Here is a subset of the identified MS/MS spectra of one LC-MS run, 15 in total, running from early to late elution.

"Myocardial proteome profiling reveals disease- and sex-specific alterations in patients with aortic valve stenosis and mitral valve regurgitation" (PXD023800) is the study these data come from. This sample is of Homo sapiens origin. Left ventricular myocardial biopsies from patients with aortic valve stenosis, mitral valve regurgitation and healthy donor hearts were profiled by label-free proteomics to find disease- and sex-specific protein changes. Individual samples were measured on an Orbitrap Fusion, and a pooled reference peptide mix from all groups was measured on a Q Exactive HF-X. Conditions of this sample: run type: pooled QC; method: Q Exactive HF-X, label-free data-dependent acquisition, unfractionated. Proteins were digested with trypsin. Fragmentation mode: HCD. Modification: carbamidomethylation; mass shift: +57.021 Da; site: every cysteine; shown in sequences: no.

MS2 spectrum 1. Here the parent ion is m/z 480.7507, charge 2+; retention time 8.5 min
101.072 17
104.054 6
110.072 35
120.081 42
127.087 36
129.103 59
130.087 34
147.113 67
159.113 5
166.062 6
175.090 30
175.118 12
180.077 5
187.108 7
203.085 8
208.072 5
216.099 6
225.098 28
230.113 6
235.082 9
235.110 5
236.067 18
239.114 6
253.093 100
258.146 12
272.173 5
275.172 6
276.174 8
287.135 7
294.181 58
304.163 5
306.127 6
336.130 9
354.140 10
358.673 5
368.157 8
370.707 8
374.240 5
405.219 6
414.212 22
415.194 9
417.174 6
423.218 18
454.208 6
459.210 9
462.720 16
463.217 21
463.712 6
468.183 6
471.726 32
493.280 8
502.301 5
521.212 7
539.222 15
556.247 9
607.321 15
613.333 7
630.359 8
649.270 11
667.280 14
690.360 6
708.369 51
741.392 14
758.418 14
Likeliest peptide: AMQQQVQK, very high
Mods: none
Molecular formula: C39H69N13O13S
Theoretical neutral mass: 959.4859 Da
Mass error: +1.0 ppm
Cleavages seen: 6 of 7
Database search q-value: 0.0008
Protein match: Hsp70-binding protein 1 (HSPBP1, Q9NZL4)
Position in protein: 238-245
Species: Homo sapiens
Fragment annotation: 147.11 y1; 275.17 y2; 374.24 y3; 502.30 y4; 630.36 y5; 758.42 y6; 203.09 b2; 129.10 y1-H2O; 130.09 y1-NH3; 258.15 y2-NH3; 613.33 y5-NH3; 741.39 y6-NH3; 175.09 a2; 101.07 Imm-Q; 104.05 Imm-M
Likely interfering peptide: DHTNAQFK (2+), giving 253.09 b2; 294.18 y2; 354.14 b3; 468.18 b4; 493.28 y4; 539.22 b5; 607.32 y5; 667.28 b6; 708.37 y6

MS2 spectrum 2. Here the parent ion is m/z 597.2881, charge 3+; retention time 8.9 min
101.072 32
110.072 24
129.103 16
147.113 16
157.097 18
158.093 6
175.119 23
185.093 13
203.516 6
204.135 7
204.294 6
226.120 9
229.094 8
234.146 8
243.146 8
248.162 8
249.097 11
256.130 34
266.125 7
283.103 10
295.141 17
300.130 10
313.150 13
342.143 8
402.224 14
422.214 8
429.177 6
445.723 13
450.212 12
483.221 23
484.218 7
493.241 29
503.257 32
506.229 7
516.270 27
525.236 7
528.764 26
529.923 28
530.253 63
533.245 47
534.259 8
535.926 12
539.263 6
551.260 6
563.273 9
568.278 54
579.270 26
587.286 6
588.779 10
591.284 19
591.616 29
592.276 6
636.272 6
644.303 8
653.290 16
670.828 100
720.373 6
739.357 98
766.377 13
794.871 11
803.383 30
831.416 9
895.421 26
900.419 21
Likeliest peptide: SPQHFHRPGNEPSSGR, high
Mods: none
Molecular formula: C75H112N28O24
Theoretical neutral mass: 1788.8404 Da
Mass error: +1.1 ppm
Cleavages seen: 8 of 15
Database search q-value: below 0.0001
Protein match: Actin-binding LIM protein 1 (ABLIM1, O14639)
Position in protein: 473-488
Species: Homo sapiens
Fragment annotation: 175.12 y1; 503.26 y5; 900.42 y9; 528.76 y10++; 670.83 y12++; 739.36 y13++; 493.24 y13+++; 803.38 y14++; 535.93 y14+++; 568.28 y15+++; 185.09 b2; 313.15 b3; 450.21 b4; 445.72 b7++; 644.30 b11++; 158.09 y1-NH3; 588.78 y11-NH3++; 794.87 y14-NH3++; 295.14 b3-H2O; 579.27 b5-H2O; 157.10 a2; 422.21 a4; 591.28 precursor-H2O+++; 591.62 precursor-NH3+++; 226.12 PQ internal; 266.13 QH internal; 101.07 Imm-Q; 110.07 Imm-H
Likely interfering peptide: NGQEIQM(ox)SGSK (2+), giving 147.11 y1; 234.15 y2; 300.13 b3; 429.18 b4; 525.24 y5; 653.29 y6; 766.38 y7; 895.42 y8

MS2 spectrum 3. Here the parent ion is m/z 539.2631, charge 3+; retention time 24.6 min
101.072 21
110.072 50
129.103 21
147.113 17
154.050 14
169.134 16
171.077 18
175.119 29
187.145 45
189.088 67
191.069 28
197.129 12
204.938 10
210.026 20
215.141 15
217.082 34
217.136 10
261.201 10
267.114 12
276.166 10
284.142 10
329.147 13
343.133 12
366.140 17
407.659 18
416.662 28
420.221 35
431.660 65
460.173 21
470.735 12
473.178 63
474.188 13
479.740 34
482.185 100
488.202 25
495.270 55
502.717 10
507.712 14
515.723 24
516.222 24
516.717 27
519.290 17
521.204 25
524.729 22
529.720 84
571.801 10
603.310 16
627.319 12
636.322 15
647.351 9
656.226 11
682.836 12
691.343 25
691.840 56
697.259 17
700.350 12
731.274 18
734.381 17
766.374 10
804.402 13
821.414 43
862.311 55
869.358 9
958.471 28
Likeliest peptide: SEQEAIHSSQVGTSR, very high
Mods: none
Molecular formula: C64H106N22O27
Theoretical neutral mass: 1614.7598 Da
Mass error: +4.8 ppm
Cleavages seen: 10 of 14
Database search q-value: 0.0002
Protein match: Xin actin-binding repeat-containing protein 2 (XIRP2, A4UGR9)
Position in protein: 109-123
Species: Homo sapiens
Fragment annotation: 175.12 y1; 420.22 y4; 519.29 y5; 647.35 y6; 734.38 y7; 821.41 y8; 958.47 y9; 479.74 y9++; 571.80 y11++; 636.32 y12++; 700.35 y13++; 217.08 b2; 474.19 b4; 470.74 y9-H2O++; 627.32 y12-H2O++; 691.34 y13-H2O++; 691.84 y13-NH3++; 189.09 a2; 329.15 QEA internal; 101.07 Imm-Q; 110.07 Imm-H

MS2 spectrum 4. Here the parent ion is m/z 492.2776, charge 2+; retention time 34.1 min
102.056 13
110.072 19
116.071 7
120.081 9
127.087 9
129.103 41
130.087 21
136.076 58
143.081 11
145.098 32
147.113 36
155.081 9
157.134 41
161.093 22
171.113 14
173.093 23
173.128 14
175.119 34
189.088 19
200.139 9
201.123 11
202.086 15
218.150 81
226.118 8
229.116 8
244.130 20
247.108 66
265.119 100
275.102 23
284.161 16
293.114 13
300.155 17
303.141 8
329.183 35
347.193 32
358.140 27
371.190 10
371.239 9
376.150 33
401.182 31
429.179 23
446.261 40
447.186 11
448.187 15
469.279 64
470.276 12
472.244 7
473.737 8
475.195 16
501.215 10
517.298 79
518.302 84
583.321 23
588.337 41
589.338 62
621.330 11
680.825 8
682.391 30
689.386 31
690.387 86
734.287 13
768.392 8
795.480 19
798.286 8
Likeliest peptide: TSIVNPPQK, high
Mods: none
Molecular formula: C43H74N12O14
Theoretical neutral mass: 982.5447 Da
Mass error: -4.2 ppm
Cleavages seen: 5 of 8
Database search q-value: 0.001
Protein match: Isoform 6 of Titin (TTN, Q8WZ42-6)
Position in protein: 4480-4488
Species: Homo sapiens
Fragment annotation: 147.11 y1; 469.28 y4; 583.32 y5; 682.39 y6; 795.48 y7; 189.09 b2; 129.10 y1-H2O; 130.09 y1-NH3; 284.16 b3-H2O; 161.09 a2
Likely interfering peptide: EYTAAVEAK (2+), giving 218.15 y2; 293.11 b2; 347.19 y3; 446.26 y4; 517.30 y5; 588.34 y6; 689.39 y7

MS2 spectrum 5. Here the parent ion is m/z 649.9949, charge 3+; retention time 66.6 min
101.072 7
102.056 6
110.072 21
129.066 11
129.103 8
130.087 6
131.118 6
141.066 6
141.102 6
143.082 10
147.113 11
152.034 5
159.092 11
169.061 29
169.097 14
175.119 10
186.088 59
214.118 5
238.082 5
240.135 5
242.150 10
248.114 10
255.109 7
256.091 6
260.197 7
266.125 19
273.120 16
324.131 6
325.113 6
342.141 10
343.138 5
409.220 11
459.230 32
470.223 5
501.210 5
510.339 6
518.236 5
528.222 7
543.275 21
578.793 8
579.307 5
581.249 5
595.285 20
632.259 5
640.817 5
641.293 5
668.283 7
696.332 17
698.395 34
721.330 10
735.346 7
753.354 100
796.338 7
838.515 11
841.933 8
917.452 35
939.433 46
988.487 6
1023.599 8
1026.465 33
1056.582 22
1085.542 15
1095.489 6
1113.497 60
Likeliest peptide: GAHPSMSQEGQTNLHLLK, very high
Mods: none
Molecular formula: C82H134N26O27S
Theoretical neutral mass: 1946.9632 Da
Mass error: -0.2 ppm
Cleavages seen: 10 of 17
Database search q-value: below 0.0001
Protein match: Isoform 6 of Titin (TTN, Q8WZ42-6)
Position in protein: 4068-4085
Species: Homo sapiens
Fragment annotation: 147.11 y1; 260.20 y2; 510.34 y4; 838.52 y7; 1023.60 y9; 841.93 y15++; 129.07 b2; 266.13 b3; 581.25 b6; 668.28 b7; 796.34 b8; 129.10 y1-H2O; 130.09 y1-NH3; 248.11 b3-H2O; 101.07 a2; 102.06 Imm-E; 110.07 Imm-H
Likely interfering peptide: GQSSWGTGESFR (2+), giving 175.12 y1; 186.09 b2; 273.12 b3; 409.22 y3; 595.29 y5; 696.33 y6; 753.35 y7; 939.43 y8; 1026.47 y9; 1113.50 y10

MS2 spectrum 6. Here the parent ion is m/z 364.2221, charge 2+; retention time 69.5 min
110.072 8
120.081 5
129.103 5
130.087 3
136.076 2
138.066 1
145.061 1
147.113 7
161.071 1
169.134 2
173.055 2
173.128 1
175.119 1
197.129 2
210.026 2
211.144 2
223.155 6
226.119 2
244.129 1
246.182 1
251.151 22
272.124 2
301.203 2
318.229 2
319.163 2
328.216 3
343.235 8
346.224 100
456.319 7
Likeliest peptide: DGVLPVK, very high
Mods: none
Molecular formula: C33H58N8O10
Theoretical neutral mass: 726.4276 Da
Mass error: +2.8 ppm
Cleavages seen: 5 of 6
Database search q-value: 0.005
Protein match: Rab3 GTPase-activating protein non-catalytic subunit (RAB3GAP2, Q9H2M9)
Position in protein: 705-711
Species: Homo sapiens
Fragment annotation: 147.11 y1; 246.18 y2; 343.24 y3; 456.32 y4; 173.06 b2; 272.12 b3; 129.10 y1-H2O; 130.09 y1-NH3; 145.06 a2; 244.13 a3

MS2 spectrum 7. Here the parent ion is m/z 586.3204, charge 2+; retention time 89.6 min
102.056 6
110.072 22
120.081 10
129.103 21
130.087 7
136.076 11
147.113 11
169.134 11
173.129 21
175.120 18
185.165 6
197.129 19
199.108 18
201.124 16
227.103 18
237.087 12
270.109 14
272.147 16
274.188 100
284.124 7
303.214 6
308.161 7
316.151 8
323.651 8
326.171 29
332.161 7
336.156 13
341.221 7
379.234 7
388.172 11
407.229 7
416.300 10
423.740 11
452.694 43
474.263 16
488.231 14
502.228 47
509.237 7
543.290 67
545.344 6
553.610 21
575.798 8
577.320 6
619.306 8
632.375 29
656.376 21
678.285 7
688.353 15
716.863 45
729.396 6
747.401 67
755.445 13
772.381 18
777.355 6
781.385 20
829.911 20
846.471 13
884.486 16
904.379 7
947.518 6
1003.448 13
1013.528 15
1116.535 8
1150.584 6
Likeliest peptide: (pyro)-QITVDSEIRK, very high
Mods: cyclisation to pyroglutamate on the N-terminus
Molecular formula: C50H86N14O18
Theoretical neutral mass: 1170.6245 Da
Mass error: +1.5 ppm
Cleavages seen: 8 of 9
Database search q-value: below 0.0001
Protein match: Dystrophin (DMD, P11532)
Position in protein: 713-722
Species: Homo sapiens
Fragment annotation: 147.11 y1; 303.21 y2; 416.30 y3; 545.34 y4; 632.38 y5; 747.40 y6; 846.47 y7; 423.74 y7++; 947.52 y8; 474.26 y8++; 326.17 b3; 129.10 y1-H2O; 130.09 y1-NH3; 729.40 y6-H2O; 308.16 b3-H2O; 407.23 b4-H2O; 197.13 a2; 577.32 precursor-H2O++; 316.15 TVD internal; 102.06 Imm-E
Likely interfering peptide: VPEGPGAHEEVLPGDVR (3+), giving 175.12 y1; 274.19 y2; 543.29 y5; 656.38 y6; 755.45 y7; 884.49 y8; 1003.45 b10; 1013.53 y9; 1150.58 y10

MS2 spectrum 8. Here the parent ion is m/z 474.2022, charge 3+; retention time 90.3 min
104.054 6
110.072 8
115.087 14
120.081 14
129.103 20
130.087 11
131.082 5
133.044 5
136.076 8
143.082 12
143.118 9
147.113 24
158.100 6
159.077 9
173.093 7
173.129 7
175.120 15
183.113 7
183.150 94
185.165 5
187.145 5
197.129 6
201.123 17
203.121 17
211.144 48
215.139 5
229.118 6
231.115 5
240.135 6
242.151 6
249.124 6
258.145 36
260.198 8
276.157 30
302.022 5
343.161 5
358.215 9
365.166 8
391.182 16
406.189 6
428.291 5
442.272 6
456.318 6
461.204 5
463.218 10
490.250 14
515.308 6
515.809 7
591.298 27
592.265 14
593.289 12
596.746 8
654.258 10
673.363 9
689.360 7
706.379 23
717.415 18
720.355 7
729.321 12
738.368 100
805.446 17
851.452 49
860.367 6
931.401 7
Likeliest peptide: LDCTAMHWACR, high
Mods: only the fixed ones
Molecular formula: C58H89N19O17S3
Theoretical neutral mass: 1419.5846 Da
Mass error: +0.1 ppm
Cleavages seen: 8 of 10
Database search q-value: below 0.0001
Protein match: Ankyrin repeat domain-containing protein 2 (ANKRD2, Q9GZV1)
Position in protein: 213-223
Species: Homo sapiens
Fragment annotation: 175.12 y1; 406.19 y3; 592.27 y4; 729.32 y5; 365.17 y5++; 860.37 y6; 931.40 y7; 596.75 y9++; 654.26 y10++; 229.12 b2; 201.12 a2; 104.05 Imm-M; 110.07 Imm-H; 133.04 Imm-C(cam)

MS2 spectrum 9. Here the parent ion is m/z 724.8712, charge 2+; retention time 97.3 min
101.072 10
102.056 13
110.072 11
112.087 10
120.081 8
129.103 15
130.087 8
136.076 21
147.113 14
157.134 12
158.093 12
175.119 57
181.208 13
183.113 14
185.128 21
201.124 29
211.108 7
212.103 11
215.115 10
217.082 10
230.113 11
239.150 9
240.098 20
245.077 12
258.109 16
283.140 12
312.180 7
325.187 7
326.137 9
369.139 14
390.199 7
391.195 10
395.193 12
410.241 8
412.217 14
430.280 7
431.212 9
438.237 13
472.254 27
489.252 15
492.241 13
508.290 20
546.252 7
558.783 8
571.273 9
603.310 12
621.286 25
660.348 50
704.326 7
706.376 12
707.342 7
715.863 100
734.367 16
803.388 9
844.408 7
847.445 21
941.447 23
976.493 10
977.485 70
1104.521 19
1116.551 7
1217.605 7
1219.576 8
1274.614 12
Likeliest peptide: ESVRPGWEYIGR, very high
Mods: none
Molecular formula: C65H97N19O19
Theoretical neutral mass: 1447.7208 Da
Mass error: +4.9 ppm
Cleavages seen: 7 of 11
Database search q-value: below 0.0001
Protein match: Protein-cysteine N-palmitoyltransferase HHAT-like protein (HHATL, Q9HCP6)
Position in protein: 45-56
Species: Homo sapiens
Fragment annotation: 175.12 y1; 508.29 y4; 977.49 y8; 489.25 y8++; 660.35 y11++; 217.08 b2; 472.25 b4; 941.45 b8; 1104.52 b9; 1217.61 b10; 1274.61 b11; 158.09 y1-NH3; 215.12 y2-NH3; 1116.55 y9-NH3; 558.78 y9-NH3++; 102.06 a1; 715.86 precursor-H2O++; 112.09 Imm-R-NH3; 136.08 Imm-Y

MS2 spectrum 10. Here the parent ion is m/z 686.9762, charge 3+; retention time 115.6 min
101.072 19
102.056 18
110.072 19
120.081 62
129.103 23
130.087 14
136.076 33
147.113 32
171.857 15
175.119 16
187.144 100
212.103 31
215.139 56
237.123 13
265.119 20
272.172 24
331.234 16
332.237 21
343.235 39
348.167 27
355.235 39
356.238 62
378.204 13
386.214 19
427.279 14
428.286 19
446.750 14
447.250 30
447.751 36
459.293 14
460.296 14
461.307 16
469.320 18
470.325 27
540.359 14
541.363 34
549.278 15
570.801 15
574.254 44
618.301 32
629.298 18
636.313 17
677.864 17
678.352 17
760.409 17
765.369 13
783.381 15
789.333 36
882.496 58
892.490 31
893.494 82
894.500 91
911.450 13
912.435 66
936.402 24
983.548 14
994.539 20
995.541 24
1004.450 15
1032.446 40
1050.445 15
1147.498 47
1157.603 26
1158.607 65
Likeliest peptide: HSPNLSFEPNFCQDNPR, very high
Mods: only the fixed ones
Molecular formula: C88H127N27O29S
Theoretical neutral mass: 2057.9014 Da
Mass error: +2.6 ppm
Cleavages seen: 11 of 16
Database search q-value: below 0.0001
Protein match: Myopalladin (MYPN, Q86TC9)
Position in protein: 107-123
Species: Homo sapiens
Fragment annotation: 175.12 y1; 272.17 y2; 386.21 y3; 629.30 y5; 789.33 y6; 936.40 y7; 1050.45 y8; 1147.50 y9; 574.25 y9++; 549.28 b5; 636.31 b6; 783.38 b7; 618.30 b6-H2O; 765.37 b7-H2O; 101.07 Imm-Q; 102.06 Imm-E; 110.07 Imm-H; 120.08 Imm-F

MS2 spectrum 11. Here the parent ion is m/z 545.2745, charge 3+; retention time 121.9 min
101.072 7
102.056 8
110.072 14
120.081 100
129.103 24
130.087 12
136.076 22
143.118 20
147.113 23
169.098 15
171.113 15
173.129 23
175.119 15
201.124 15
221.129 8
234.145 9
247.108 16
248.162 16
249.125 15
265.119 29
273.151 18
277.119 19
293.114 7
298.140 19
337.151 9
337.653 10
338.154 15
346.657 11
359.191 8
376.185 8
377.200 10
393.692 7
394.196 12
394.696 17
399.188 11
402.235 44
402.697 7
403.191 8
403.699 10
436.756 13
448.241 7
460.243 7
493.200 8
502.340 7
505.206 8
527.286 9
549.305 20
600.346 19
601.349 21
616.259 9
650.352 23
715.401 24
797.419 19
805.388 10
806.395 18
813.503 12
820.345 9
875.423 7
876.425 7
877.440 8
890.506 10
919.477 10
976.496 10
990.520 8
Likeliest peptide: VSGENEFGVGIPAETK, very high
Mods: none
Molecular formula: C71H112N18O26
Theoretical neutral mass: 1632.7995 Da
Mass error: +1.3 ppm
Cleavages seen: 8 of 15
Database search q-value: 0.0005
Protein match: Titin (TTN, Q8WZ42)
Position in protein: 27278-27293
Species: Homo sapiens
Fragment annotation: 147.11 y1; 248.16 y2; 377.20 y3; 448.24 y4; 273.15 y5++; 715.40 y7; 616.26 b6; 820.35 b8; 129.10 y1-H2O; 130.09 y1-NH3; 359.19 y3-H2O; 527.29 y5-H2O; 169.10 b2-H2O; 298.14 PAE internal; 399.19 PAET internal; 102.06 Imm-E; 120.08 Imm-F

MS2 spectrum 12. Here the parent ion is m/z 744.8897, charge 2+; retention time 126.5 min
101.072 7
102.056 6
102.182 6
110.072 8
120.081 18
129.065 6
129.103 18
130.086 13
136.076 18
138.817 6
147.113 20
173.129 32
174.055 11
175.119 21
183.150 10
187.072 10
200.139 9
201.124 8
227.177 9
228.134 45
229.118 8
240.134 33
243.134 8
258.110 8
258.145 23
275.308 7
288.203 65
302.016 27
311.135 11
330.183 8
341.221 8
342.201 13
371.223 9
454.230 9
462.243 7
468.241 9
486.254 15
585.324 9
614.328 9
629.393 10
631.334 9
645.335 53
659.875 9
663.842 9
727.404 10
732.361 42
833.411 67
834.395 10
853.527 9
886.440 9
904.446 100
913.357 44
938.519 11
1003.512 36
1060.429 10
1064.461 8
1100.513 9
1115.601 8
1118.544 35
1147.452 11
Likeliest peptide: GSLLDVATSPAGTSGR, very high
Mods: none
Molecular formula: C61H105N19O24
Theoretical neutral mass: 1487.7580 Da
Mass error: +4.6 ppm
Cleavages seen: 8 of 15
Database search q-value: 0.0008
Protein match: Cardiac-enriched FHL2-interacting protein (CEFIP, Q711Q0)
Position in protein: 1141-1156
Species: Homo sapiens
Fragment annotation: 175.12 y1; 645.34 y7; 732.36 y8; 833.41 y9; 904.45 y10; 1003.51 y11; 1118.54 y12; 258.15 b3; 371.22 b4; 486.25 b5; 585.32 b6; 886.44 y10-H2O; 240.13 b3-H2O; 468.24 b5-H2O; 101.07 AG-CO internal; 129.07 AG internal; 173.13 SL-CO internal; 201.12 SL internal; 227.18 LL internal; 229.12 LD internal; 342.20 LLD internal

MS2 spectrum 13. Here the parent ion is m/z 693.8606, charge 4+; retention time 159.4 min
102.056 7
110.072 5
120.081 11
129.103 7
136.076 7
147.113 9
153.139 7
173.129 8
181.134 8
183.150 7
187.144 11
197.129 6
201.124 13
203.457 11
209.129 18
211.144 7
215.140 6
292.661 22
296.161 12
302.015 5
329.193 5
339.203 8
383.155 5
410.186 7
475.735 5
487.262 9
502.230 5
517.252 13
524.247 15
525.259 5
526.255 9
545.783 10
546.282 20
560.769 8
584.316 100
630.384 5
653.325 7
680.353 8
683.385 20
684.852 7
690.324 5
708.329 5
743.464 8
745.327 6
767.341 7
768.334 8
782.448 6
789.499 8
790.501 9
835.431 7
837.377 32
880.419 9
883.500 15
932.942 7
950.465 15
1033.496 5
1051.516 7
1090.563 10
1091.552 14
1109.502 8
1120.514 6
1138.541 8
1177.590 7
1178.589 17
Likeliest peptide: HGLSEPSEITSPIQAQDVTVVPSAPGR, high
Mods: none
Molecular formula: C119H194N34O42
Theoretical neutral mass: 2771.4090 Da
Mass error: +1.6 ppm
Cleavages seen: 12 of 26
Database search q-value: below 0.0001
Protein match: Myomesin-2 (MYOM2, P54296)
Position in protein: 591-617
Species: Homo sapiens
Fragment annotation: 329.19 y3; 487.26 y5; 584.32 y6; 292.66 y6++; 683.39 y7; 782.45 y8; 883.50 y9; 524.25 b5; 708.33 b7; 837.38 b8; 950.47 b9; 475.74 b9++; 1051.52 b10; 526.26 b10++; 1138.54 b11; 690.32 b7-H2O; 410.19 b8-H2O++; 1033.50 b10-H2O; 517.25 b10-H2O++; 1120.51 b11-H2O; 560.77 b11-H2O++; 1178.59 b23-NH3++; 173.13 LS-CO internal; 183.15 PI-CO internal; 187.14 IT-CO internal; 197.13 VP internal; 201.12 LS internal; 211.14 PI internal; 215.14 IT internal; 339.20 PIQ internal; 653.33 PIQAQD internal; 102.06 Imm-E; 110.07 Imm-H

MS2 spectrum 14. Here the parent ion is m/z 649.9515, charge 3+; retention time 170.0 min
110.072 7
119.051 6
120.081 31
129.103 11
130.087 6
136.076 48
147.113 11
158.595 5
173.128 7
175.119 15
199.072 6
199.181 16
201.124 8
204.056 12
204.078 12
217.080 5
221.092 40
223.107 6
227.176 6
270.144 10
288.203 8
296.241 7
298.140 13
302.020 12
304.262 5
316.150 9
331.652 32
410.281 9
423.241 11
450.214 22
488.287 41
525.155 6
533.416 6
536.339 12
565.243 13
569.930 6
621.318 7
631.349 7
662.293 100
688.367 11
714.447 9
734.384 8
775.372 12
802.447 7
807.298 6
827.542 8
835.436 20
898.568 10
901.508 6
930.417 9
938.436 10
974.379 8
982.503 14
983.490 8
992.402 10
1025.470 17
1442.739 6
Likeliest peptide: DNGDGTYTVSYLPDMSGR, high
Mods: none
Molecular formula: C81H122N22O32S
Theoretical neutral mass: 1946.8316 Da
Mass error: +0.5 ppm
Cleavages seen: 7 of 17
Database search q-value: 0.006
Protein match: Filamin-C (FLNC, Q14315)
Position in protein: 1592-1609
Species: Homo sapiens
Fragment annotation: 175.12 y1; 450.21 y4; 565.24 y5; 662.29 y6; 331.65 y6++; 775.37 y7; 938.44 y8; 1025.47 y9; 992.40 b10-H2O; 136.08 Imm-Y

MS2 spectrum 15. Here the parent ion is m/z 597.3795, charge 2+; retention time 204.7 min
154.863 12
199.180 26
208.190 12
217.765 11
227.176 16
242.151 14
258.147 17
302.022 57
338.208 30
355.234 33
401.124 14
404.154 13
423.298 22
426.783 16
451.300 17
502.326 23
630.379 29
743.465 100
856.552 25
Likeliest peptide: (pyro)-QLLILQLLEK, high
Mods: cyclisation to pyroglutamate on the N-terminus
Molecular formula: C57H100N12O15
Theoretical neutral mass: 1192.7431 Da
Mass error: +1.1 ppm
Cleavages seen: 4 of 9
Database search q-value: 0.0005
Protein match: Myocardial zonula adherens protein (MYZAP, P0CAP1)
Position in protein: 385-394
Species: Homo sapiens
Fragment annotation: 502.33 y4; 630.38 y5; 743.47 y6; 856.55 y7; 338.21 b3; 451.30 b4; 258.15 y2-H2O; 423.30 a4; 199.18 LL-CO internal; 227.18 LL internal; 242.15 LQ internal; 355.23 ILQ internal